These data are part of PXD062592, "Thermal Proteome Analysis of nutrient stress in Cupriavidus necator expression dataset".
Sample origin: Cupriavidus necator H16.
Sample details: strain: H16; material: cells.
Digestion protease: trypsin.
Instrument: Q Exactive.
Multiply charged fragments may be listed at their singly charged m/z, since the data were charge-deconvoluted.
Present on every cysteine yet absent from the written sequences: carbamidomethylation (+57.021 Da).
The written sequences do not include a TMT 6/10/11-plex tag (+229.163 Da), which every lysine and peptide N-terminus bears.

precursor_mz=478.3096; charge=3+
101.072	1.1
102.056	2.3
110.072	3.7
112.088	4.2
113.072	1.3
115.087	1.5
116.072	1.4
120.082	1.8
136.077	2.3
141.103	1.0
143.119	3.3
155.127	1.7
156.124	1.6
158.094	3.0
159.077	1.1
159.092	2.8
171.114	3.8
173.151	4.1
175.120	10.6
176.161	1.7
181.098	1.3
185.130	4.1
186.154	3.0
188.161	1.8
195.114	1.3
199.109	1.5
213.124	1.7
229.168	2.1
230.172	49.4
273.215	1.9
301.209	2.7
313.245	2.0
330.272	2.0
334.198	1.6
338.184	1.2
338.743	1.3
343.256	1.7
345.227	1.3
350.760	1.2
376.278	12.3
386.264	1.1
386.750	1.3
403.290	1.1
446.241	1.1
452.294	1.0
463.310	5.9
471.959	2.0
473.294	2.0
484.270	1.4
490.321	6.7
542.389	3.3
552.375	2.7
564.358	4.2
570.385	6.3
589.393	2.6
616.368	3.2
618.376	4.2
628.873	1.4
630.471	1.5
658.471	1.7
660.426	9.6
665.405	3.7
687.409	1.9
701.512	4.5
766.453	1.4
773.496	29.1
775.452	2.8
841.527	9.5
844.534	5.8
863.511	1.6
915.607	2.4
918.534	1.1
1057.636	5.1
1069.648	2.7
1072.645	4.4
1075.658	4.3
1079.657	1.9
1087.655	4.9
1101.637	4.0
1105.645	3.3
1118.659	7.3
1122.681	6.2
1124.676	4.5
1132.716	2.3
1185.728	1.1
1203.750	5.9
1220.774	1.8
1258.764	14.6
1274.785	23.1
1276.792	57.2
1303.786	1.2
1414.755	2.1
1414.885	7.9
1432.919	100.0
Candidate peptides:
1) AKDAVNK [99%]
Modified residues: only the fixed ones
Formula: C55[13C]12H116N13[15N]3O17
Monoisotopic mass: 1431.9018 Da
Precursor error: +3.6 ppm
Intensity explained: 42%
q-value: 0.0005
From protein: LIPOPROTEIN (H16_A3341, Q0K6G1)
Position in protein: 103-109
Neutral mass: 1431.907 Da
Order not fixed by the main ion series: none
Ion assignments: tag ion (230.172), a1 (273.215), b1 (301.209), y1 (376.278), y2-NH3 (473.294), y2 (490.321), y3 (589.393), a2 (630.471), b2 (658.471), y4 (660.426), b3 (773.496), y5 (775.452), b4 (844.534), y6 (1132.716), p (1432.919)